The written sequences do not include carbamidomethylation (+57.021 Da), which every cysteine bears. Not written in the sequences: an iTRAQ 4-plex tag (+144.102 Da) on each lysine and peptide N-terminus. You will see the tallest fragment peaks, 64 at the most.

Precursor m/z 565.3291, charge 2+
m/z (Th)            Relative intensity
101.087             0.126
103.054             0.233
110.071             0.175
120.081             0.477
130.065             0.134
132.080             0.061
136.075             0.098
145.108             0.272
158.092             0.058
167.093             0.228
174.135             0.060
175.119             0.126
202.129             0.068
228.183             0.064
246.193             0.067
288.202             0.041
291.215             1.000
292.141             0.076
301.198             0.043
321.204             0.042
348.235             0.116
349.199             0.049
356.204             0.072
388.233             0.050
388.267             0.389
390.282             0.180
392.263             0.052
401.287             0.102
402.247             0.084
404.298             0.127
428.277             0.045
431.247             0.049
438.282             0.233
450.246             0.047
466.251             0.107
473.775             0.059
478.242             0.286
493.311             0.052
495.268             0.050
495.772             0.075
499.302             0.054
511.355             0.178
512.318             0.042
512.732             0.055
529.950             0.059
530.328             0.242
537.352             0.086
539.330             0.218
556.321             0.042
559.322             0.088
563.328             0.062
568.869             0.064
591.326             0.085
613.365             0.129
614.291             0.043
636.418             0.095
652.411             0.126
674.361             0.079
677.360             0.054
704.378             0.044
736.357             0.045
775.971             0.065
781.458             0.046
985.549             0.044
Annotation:
  291.215 y1+
  438.282 y2+
  539.330 y3+
  652.411 y4+
  781.458 y5+
  202.129 b1+
  349.199 b2+
  478.242 b3+
  591.326 b4+
  674.361 b5-H2O+
  174.135 a1+
  321.204 a2+
  450.246 a3+
  563.328 a4+
  556.321 precursor-H2O++
  120.081 immonium F
  145.108 intact tag
Possible identities:
1. GFELTFK - secure
Modified residues: only the fixed ones | Molecular formula: C49[13C]6H84N10[15N]2O13 | Precursor error: +1.2 ppm | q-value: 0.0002 | Protein: Dolichyl-diphosphooligosaccharide--protein glycosyltransferase 48 kDa subunit (DDOST, P39656) | Stretches of unproven order: none

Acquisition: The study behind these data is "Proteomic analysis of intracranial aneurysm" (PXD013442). organism=Homo sapiens. Sample conditions: material: brain vessel tissue; groups in itraq mix: control and three intracranial aneurysm subgroups (pooled). Cleaved with trypsin. How were the spectra acquired? On LTQ Orbitrap, using HCD.